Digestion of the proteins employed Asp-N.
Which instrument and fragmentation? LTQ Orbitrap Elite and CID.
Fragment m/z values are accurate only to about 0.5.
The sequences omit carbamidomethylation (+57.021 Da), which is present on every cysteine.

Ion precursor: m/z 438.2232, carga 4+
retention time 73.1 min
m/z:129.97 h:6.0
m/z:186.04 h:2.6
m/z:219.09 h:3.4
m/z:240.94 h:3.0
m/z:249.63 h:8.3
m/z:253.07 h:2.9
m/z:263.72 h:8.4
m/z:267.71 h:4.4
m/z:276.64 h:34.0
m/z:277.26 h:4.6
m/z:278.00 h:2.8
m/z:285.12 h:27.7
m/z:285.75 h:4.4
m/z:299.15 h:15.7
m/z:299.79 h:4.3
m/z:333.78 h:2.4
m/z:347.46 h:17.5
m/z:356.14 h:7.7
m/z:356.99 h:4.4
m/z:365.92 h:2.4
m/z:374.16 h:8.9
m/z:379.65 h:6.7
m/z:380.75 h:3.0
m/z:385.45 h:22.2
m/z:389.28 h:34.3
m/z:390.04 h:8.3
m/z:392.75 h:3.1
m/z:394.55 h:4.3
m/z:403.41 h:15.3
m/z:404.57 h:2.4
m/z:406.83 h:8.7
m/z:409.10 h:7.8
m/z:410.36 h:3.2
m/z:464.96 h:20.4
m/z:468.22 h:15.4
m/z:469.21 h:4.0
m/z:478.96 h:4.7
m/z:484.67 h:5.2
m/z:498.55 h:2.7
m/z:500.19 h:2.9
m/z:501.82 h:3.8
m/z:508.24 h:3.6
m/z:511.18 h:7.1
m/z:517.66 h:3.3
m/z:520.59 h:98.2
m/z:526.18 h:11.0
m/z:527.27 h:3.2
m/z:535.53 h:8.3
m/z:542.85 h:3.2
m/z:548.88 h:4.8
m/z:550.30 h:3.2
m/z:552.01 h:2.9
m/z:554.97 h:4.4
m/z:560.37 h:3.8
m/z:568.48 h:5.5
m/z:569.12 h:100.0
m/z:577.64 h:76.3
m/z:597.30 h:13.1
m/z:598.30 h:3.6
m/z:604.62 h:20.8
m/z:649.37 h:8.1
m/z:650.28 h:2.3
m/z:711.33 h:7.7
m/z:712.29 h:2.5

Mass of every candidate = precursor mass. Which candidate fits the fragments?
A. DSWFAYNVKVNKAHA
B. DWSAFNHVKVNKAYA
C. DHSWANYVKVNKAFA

Candidate C: DHSWANYVKVNKAFA. Per candidate, the matched b and y ions number 3 for A, 6 for B and 17 for C.

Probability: 99%
Fragment ions: b(2) (253.07), b(4) 2+ (263.72), b(5) 2+ (299.15), y(10) 3+ (385.45), y(7) 2+ (389.28), b(4)-H2O (508.24), y(9) 2+ (520.59), b(4) (526.18), b(4) 13C (527.27), y(5) (550.30), y(10) 2+ (577.64), b(5) (597.30), b(5) 13C (598.30), y(6) (649.37), y(6) 13C (650.28), b(6) (711.33), b(6) 13C (712.29)